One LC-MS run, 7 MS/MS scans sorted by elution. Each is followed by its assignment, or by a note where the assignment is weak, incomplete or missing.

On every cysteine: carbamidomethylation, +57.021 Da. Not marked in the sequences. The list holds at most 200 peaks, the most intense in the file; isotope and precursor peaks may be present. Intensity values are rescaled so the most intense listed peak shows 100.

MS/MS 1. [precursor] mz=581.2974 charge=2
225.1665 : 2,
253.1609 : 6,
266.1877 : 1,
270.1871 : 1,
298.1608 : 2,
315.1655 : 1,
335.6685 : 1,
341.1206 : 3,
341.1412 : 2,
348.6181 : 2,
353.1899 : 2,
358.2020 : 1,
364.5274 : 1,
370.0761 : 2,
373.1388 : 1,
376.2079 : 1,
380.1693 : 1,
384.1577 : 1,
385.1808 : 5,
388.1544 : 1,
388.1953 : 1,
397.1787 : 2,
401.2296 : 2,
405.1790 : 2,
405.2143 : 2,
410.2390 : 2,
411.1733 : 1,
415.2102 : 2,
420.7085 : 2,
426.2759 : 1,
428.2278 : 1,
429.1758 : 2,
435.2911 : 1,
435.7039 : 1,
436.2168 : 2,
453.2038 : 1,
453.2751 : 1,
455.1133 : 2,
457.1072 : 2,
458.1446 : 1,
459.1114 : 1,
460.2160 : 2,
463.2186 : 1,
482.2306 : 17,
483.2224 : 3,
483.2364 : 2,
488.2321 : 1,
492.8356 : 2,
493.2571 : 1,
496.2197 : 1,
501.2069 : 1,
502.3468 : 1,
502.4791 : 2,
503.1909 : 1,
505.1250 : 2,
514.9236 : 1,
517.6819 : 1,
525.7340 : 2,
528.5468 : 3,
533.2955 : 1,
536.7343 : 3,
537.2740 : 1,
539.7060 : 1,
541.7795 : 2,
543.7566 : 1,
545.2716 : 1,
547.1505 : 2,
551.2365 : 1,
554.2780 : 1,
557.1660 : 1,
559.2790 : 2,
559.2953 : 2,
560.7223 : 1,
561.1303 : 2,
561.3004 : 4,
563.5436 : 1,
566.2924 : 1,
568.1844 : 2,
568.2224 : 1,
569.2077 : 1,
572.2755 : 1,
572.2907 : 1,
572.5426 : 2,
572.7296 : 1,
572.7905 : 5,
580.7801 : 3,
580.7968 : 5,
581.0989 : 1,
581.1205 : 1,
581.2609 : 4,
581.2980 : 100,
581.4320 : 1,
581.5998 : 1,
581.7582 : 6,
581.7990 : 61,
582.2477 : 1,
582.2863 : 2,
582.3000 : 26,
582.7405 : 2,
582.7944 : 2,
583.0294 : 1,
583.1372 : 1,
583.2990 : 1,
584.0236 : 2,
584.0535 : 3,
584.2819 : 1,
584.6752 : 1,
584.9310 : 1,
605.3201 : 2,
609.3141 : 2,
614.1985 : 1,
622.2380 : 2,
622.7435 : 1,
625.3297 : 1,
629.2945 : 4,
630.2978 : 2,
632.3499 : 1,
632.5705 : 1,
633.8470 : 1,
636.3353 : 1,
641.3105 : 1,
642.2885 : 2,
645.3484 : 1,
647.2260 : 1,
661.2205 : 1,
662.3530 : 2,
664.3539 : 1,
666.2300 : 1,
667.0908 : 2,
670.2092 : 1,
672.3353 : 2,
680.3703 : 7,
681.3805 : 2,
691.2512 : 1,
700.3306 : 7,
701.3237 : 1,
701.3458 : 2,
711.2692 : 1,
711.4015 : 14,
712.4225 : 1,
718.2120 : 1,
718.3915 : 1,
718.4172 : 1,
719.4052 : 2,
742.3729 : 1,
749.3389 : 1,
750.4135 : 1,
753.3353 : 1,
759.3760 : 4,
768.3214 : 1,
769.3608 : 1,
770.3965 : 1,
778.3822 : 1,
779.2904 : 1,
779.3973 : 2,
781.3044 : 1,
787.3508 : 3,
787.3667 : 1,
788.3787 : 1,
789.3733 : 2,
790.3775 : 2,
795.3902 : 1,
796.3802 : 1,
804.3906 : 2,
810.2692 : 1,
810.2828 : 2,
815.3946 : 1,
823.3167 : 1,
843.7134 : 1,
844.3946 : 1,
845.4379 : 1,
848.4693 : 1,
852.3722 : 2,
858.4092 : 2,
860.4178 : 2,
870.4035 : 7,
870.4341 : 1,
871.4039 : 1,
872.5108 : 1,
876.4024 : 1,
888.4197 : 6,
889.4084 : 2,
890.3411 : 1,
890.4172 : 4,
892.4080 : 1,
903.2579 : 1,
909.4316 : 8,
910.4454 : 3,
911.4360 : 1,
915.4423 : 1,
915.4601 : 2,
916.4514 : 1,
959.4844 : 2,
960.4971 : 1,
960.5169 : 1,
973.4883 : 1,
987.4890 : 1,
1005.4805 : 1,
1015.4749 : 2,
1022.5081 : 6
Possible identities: unidentified
Measured neutral mass: 1160.580 Da

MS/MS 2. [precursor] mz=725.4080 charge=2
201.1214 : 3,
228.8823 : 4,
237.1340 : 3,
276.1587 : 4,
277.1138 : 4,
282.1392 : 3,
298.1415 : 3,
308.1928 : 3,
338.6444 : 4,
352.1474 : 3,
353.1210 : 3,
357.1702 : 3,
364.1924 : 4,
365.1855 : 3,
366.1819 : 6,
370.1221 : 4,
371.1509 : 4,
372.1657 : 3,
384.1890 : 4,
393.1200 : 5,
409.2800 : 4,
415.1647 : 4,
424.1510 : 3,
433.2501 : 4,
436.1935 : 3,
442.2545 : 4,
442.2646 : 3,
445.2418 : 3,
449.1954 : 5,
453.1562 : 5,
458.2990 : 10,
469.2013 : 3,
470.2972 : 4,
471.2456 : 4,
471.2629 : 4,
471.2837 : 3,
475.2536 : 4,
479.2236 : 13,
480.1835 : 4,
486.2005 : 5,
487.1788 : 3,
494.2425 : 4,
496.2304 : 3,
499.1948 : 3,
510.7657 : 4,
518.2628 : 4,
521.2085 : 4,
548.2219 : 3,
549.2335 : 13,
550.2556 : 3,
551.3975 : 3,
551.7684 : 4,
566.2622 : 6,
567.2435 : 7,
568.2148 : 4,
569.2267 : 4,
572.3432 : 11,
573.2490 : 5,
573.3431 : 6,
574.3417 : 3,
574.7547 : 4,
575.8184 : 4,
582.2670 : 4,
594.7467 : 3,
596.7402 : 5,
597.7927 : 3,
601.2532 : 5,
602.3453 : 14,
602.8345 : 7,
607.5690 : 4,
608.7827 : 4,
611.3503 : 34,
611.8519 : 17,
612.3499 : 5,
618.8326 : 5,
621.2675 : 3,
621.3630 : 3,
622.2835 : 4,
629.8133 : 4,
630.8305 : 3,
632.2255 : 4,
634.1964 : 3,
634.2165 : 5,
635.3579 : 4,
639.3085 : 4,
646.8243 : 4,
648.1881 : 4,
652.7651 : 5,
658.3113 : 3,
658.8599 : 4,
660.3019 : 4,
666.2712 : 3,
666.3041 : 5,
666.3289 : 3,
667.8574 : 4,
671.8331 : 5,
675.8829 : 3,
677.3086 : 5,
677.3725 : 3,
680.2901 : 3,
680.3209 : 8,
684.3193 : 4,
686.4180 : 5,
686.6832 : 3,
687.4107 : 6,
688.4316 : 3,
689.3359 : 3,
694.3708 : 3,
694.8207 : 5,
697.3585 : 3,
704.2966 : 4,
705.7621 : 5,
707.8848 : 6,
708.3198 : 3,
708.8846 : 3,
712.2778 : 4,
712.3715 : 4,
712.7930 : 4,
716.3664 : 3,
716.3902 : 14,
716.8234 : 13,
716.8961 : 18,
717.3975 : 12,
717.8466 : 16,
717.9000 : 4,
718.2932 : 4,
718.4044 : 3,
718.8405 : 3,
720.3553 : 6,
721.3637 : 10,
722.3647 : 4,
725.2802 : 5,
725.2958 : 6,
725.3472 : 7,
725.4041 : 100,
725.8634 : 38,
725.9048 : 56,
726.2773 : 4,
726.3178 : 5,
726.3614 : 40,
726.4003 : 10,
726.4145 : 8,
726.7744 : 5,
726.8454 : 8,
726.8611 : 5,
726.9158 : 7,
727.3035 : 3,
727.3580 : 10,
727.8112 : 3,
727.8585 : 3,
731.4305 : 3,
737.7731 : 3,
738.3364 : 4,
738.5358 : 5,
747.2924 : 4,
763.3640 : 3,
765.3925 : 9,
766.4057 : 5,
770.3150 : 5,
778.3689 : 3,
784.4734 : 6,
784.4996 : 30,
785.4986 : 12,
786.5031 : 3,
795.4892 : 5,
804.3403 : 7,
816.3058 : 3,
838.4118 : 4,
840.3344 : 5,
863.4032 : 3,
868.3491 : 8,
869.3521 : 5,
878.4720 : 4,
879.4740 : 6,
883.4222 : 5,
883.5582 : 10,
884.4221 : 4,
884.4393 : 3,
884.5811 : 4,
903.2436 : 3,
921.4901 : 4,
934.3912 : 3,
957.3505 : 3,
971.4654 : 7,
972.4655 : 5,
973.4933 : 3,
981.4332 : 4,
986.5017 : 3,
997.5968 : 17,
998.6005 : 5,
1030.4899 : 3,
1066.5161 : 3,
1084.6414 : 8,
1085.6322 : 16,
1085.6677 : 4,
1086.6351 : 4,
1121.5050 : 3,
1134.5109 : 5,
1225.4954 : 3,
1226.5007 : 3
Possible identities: {"VEHSNVVINLIGR": "very high, 99%"}
Backbone bonds with an ion: 9 of 12 | Measured neutral mass: 1448.801 Da | Stretches of unproven order: L10-R13
Labelled peaks: 201.1214 is a2 | 366.1819 is b3 | 458.2990 is y4 | 549.2335 is b5-H2O | 567.2435 is b5 | 572.3432 is y5 | 573.3431 is y5 M+1 | 574.3417 is y5 M+2 | 602.3453 is y11-H2O²⁺ | 602.8345 is y11-NH3²⁺ | 611.3503 is y11²⁺ | 611.8519 is y11²⁺ M+1 | 612.3499 is y11²⁺ M+2 | 666.3041 is b6 | 675.8829 is y12²⁺ | 716.3902 is precursor-H2O²⁺ | 716.8961 is precursor-NH3²⁺ | 717.3975 is precursor-NH3²⁺ M+1 | 717.9000 is precursor-NH3²⁺ M+2 | 718.4044 is precursor-NH3²⁺ M+3 | 725.4041 is precursor²⁺ | 725.9048 is precursor²⁺ M+1 | 765.3925 is b7 | 784.4996 is y7 | 785.4986 is y7 M+1 | 786.5031 is y7 M+2 | 878.4720 is b8 | 883.5582 is y8 | 997.5968 is y9 | 998.6005 is y9 M+1 | 1084.6414 is y10

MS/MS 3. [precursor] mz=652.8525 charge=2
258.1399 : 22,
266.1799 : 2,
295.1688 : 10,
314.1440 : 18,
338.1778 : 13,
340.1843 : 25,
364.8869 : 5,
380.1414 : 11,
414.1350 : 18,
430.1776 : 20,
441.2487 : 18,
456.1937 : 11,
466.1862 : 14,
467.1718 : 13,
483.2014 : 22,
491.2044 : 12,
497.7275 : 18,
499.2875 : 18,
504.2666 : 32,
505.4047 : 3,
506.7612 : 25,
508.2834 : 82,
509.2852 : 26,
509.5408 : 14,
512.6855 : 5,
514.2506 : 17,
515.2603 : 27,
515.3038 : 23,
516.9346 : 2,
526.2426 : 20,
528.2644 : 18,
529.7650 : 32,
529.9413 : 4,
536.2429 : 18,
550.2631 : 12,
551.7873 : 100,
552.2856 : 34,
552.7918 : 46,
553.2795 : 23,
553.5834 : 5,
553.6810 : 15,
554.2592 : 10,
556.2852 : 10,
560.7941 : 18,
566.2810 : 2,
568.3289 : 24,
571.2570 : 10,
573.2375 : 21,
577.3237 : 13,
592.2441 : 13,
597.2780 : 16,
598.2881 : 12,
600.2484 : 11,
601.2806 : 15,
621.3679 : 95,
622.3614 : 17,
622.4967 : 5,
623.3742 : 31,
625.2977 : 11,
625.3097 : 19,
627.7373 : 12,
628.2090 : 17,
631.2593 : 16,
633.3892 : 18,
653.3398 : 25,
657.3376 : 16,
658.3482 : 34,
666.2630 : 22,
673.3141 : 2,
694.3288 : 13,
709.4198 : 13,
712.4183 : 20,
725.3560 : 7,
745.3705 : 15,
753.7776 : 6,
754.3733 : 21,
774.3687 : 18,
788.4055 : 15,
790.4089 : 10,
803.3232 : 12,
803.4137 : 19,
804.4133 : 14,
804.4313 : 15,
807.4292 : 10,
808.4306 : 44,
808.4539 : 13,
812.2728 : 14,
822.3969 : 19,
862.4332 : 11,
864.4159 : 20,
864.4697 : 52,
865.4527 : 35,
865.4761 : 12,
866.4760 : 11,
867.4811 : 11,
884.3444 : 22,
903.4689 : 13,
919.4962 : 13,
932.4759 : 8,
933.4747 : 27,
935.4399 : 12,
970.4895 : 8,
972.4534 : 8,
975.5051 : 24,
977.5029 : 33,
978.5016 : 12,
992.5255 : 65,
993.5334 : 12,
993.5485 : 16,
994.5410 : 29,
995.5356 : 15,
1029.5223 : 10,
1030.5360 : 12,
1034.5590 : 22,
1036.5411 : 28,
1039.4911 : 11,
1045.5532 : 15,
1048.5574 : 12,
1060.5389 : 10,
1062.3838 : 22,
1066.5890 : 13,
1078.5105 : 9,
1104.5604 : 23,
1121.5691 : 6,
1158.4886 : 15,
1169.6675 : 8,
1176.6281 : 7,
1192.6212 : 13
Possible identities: {"LAQQGWLGLYR": "very high, 99%"}
Backbone bonds with an ion: 6 of 10 | Measured neutral mass: 1303.690 Da | Stretches of unproven order: L1-A2, G5-W6, G8-L9, Y10-R11
Labelled peaks: 338.1778 is y2 | 441.2487 is b4 | 508.2834 is y4 | 509.2852 is y4 M+1 | 560.7941 is y9²⁺ | 621.3679 is y5 | 790.4089 is y6-NH3 | 864.4697 is y7 | 865.4761 is y7 M+1 | 866.4760 is y7 M+2 | 867.4811 is y7 M+3 | 975.5051 is y8-NH3 | 992.5255 is y8 | 993.5334 is y8 M+1

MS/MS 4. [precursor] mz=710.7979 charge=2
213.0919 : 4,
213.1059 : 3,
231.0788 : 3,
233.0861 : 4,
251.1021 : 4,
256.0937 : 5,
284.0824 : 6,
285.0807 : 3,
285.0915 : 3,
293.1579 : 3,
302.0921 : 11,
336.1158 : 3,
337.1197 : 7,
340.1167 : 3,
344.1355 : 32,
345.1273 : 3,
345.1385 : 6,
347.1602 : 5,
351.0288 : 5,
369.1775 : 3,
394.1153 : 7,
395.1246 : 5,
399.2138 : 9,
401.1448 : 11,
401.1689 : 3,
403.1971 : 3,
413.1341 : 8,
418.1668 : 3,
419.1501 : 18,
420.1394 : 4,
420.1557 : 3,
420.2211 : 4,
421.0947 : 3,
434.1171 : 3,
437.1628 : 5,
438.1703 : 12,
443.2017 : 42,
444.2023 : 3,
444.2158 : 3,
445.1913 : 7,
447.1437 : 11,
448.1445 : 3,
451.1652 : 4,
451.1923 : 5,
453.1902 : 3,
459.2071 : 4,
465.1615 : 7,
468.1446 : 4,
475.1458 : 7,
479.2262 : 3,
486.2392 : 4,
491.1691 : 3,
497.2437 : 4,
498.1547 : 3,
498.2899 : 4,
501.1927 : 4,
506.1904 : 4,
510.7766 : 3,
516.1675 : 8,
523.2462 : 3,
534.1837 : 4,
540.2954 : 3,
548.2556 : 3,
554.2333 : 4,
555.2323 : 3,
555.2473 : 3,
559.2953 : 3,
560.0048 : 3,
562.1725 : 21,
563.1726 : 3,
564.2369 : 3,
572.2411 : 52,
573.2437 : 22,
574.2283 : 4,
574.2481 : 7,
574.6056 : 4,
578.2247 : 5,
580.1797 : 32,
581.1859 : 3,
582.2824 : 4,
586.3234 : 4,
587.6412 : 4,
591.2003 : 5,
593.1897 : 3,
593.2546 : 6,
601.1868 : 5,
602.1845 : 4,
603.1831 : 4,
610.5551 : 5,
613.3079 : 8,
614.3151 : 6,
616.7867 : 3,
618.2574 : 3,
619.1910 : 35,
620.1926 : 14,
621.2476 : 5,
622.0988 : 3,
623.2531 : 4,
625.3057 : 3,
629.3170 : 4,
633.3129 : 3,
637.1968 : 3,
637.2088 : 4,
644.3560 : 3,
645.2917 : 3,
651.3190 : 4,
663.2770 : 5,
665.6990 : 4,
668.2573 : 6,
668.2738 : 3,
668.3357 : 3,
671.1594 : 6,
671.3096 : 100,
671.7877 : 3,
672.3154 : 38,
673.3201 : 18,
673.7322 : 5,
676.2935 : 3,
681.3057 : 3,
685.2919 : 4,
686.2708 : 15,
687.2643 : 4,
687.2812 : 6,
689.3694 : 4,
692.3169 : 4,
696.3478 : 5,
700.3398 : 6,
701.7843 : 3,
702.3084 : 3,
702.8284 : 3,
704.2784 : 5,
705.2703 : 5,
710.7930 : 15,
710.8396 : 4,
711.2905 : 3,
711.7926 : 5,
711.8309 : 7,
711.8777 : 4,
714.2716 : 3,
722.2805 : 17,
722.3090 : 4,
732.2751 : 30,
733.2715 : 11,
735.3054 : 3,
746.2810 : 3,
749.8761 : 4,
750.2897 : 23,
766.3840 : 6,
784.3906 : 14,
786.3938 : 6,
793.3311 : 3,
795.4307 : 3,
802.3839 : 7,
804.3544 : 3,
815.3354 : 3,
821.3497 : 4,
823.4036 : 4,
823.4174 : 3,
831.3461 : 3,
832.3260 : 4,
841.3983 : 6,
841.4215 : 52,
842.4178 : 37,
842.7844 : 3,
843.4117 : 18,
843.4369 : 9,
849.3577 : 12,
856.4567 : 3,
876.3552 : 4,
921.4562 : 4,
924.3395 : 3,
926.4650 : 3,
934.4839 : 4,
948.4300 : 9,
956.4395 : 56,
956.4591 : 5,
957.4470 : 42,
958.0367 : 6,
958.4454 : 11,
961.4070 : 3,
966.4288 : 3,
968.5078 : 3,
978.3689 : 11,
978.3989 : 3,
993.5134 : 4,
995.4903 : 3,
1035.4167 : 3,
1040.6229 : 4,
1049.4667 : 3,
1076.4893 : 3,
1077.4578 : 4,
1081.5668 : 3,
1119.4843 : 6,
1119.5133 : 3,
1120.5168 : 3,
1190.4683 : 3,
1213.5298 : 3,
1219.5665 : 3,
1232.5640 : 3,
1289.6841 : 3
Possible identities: {"EGDYDGLVEVMGH": "very high, 99%"}
Backbone bonds with an ion: 8 of 12 | Measured neutral mass: 1419.581 Da | Stretches of unproven order: E1-D3, M11-H13
Labelled peaks: 284.0824 is b3-H2O | 302.0921 is b3 | 336.1158 is int(GDY) | 344.1355 is y3 | 345.1385 is y3 M+1 | 437.1628 is a4 | 443.2017 is y4 | 444.2023 is y4 M+1 | 447.1437 is b4-H2O | 448.1445 is b4-H2O M+1 | 465.1615 is b4 | 554.2333 is y5-H2O | 562.1725 is b5-H2O | 563.1726 is b5-H2O M+1 | 572.2411 is y5 | 573.2437 is y5 M+1 | 574.2481 is y5 M+2 | 580.1797 is b5 | 581.1859 is b5 M+1 | 619.1910 is b6-H2O | 620.1926 is b6-H2O M+1 | 637.2088 is b6 | 671.3096 is y6 | 672.3154 is y6 M+1 | 673.3201 is y6 M+2 | 701.7843 is precursor-H2O²⁺ | 732.2751 is b7-H2O | 750.2897 is b7 | 766.3840 is y7-H2O | 784.3906 is y7 | 823.4036 is y8-H2O | 831.3461 is b8-H2O | 841.4215 is y8 | 842.4178 is y8 M+1 | 849.3577 is b8 | 956.4591 is y9 | 978.3989 is b9 | 1049.4667 is a10 | 1077.4578 is b10 | 1119.5133 is y10 | 1120.5168 is y10 M+1

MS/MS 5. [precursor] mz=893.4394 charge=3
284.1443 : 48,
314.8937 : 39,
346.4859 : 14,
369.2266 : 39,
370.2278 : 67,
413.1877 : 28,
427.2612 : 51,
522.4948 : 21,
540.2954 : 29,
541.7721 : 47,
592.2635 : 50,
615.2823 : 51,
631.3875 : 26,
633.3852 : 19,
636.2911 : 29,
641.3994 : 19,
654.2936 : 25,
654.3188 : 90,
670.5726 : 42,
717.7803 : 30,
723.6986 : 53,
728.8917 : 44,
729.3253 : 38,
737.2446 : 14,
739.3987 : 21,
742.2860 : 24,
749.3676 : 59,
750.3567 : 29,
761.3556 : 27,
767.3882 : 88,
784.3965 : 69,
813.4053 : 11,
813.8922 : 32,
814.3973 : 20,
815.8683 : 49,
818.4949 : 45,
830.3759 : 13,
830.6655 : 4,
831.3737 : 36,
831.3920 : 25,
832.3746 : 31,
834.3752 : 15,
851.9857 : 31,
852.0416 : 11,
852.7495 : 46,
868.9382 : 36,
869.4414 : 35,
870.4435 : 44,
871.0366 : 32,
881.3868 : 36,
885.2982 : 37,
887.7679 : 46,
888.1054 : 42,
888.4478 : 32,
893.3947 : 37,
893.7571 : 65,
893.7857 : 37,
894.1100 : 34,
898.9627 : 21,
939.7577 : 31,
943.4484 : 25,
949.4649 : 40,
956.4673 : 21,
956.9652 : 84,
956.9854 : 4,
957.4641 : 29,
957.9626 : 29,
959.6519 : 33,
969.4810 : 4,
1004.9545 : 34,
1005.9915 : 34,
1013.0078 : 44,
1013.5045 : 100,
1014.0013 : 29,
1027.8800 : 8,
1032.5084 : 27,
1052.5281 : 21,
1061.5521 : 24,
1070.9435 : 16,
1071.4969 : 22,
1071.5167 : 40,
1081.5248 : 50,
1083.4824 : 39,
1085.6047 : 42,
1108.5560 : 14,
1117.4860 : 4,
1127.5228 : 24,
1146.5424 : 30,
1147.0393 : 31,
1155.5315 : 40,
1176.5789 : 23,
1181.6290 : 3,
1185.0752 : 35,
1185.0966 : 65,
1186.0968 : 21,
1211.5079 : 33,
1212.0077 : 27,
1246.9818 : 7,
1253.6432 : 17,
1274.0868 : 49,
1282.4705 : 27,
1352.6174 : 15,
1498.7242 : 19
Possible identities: {"FYTEILN[+0.9840]GLKPAGMAQLTNMDPPR": "very high, 98%"}
Backbone bonds with an ion: 12 of 23 | Measured neutral mass: 2677.296 Da | Stretches of unproven order: F1-I5, P11-A15, M20-D21, P22-R24
Labelled peaks: 369.2266 is y3 | 615.2823 is y5 | 636.2911 is b5-H2O | 654.3188 is b5 | 729.3253 is y6 | 739.3987 is a6 | 749.3676 is b6-H2O | 767.3882 is b6 | 813.8922 is y15²⁺ | 814.3973 is y15²⁺ M+1 | 830.3759 is y7 | 870.4435 is y16²⁺ | 887.7679 is precursor-NH3³⁺ | 888.1054 is precursor-NH3³⁺ M+1 | 888.4478 is precursor-NH3³⁺ M+2 | 898.9627 is y17²⁺ | 943.4484 is y8 | 956.4673 is y18²⁺ | 1013.0078 is y19²⁺ | 1013.5045 is y19²⁺ M+1 | 1014.0013 is y19²⁺ M+2 | 1032.5084 is b19²⁺ | 1052.5281 is b9 | 1071.5167 is y9 | 1146.5424 is b21-H2O²⁺ | 1147.0393 is b21-H2O²⁺ M+1 | 1155.5315 is b21²⁺ | 1498.7242 is y14

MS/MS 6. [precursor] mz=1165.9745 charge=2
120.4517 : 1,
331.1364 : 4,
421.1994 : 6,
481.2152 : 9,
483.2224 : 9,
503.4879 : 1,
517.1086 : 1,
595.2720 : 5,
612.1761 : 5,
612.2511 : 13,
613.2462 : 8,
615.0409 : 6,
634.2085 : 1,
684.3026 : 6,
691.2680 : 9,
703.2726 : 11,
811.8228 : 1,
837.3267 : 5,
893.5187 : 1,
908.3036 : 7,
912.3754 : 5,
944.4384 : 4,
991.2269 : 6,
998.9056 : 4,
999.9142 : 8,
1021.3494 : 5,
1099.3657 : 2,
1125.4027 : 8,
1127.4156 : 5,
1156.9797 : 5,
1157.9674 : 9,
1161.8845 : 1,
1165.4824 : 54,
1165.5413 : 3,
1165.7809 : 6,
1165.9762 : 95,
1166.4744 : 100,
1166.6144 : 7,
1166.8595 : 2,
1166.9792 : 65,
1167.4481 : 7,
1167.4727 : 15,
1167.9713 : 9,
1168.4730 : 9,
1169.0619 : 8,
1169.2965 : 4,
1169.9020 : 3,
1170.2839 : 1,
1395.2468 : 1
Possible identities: {"WFFNSETGECELFAYGGCR at M+1": "very low, 35%", "none of these": "moderate, 65%"}
Measured neutral mass: 2329.934 Da (M+1 peak)
Labelled peaks: 481.2152 is b3 | 595.2720 is b4 | 612.2511 is y5 | 912.3754 is b7 | 998.9056 is y17²⁺ | 1156.9797 is precursor-NH3²⁺ | 1165.4824 is precursor²⁺ | 1165.9762 is precursor²⁺ M+1 | 1166.4744 is precursor²⁺ M+2 | 1166.9792 is precursor²⁺ M+3

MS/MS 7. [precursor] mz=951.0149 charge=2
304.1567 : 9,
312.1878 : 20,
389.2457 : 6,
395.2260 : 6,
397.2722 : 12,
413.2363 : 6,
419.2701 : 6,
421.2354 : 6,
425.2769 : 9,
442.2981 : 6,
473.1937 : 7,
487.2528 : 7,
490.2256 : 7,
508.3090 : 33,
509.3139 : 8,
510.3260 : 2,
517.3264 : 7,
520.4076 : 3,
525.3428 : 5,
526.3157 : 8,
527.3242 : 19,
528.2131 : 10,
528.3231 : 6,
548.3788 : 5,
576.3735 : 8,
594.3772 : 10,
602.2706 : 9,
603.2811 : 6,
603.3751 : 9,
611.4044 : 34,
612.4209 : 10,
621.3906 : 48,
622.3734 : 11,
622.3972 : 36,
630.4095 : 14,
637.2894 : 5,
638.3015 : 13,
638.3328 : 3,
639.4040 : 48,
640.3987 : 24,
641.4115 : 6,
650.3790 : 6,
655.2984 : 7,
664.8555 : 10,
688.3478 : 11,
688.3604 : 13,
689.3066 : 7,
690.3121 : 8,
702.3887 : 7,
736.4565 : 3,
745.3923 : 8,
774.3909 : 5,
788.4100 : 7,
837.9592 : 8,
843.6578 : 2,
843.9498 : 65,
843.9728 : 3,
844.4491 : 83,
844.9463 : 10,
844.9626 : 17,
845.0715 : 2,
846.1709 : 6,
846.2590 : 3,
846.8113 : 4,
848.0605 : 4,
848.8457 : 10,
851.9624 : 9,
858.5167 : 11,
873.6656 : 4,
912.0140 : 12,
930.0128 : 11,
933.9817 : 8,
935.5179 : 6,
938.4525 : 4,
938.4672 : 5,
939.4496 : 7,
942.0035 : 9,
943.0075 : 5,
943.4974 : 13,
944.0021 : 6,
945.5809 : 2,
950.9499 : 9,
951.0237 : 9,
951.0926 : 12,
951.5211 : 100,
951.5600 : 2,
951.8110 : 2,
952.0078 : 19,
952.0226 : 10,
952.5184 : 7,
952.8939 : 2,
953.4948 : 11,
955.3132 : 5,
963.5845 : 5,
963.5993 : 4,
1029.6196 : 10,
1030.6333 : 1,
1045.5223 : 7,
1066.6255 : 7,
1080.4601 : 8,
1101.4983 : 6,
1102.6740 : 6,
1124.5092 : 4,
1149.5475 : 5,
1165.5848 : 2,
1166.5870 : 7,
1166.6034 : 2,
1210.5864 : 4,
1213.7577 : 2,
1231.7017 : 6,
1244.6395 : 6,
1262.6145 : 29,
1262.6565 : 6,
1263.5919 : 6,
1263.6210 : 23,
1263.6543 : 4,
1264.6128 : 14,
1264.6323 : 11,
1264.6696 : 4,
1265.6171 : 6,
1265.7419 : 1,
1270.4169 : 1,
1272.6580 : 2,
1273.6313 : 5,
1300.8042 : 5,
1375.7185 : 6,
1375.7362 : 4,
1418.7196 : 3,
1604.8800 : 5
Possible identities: {"TLPTLLPQVSTIFADER": "very high, 99%"}
Backbone bonds with an ion: 10 of 16 | Measured neutral mass: 1900.015 Da | Stretches of unproven order: T1-L2, Q8-V9, S10-I12, A14-D15, E16-R17
Labelled peaks: 304.1567 is y2 | 312.1878 is b3 | 395.2260 is b4-H2O | 413.2363 is b4 | 425.2769 is int(LPTL) | 473.1937 is y4-NH3 | 490.2256 is y4 | 508.3090 is b5-H2O | 509.3139 is b5-H2O M+1 | 526.3157 is b5 | 621.3906 is b6-H2O | 622.3972 is b6-H2O M+1 | 637.2894 is y5 | 639.4040 is b6 | 650.3790 is int(PTLLPQ) | 688.3604 is y12²⁺ | 736.4565 is b7 | 843.9498 is y15²⁺ | 844.4491 is y15²⁺ M+1 | 844.9463 is y15²⁺ M+2 | 938.4525 is y8 | 942.0035 is precursor-H2O²⁺ | 945.5809 is b9-H2O | 951.0237 is precursor²⁺ | 963.5845 is b9 | 1165.5848 is y10 | 1244.6395 is y11-H2O | 1262.6145 is y11 | 1263.6210 is y11 M+1 | 1264.6323 is y11 M+2 | 1375.7185 is y12

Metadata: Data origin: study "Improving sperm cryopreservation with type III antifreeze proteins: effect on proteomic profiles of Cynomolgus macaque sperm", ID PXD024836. Conditions of this sample: organism: Macaca fascicularis; material: sperm. Enzyme: trypsin. The experiment used timsTOF Pro as its mass spectrometer.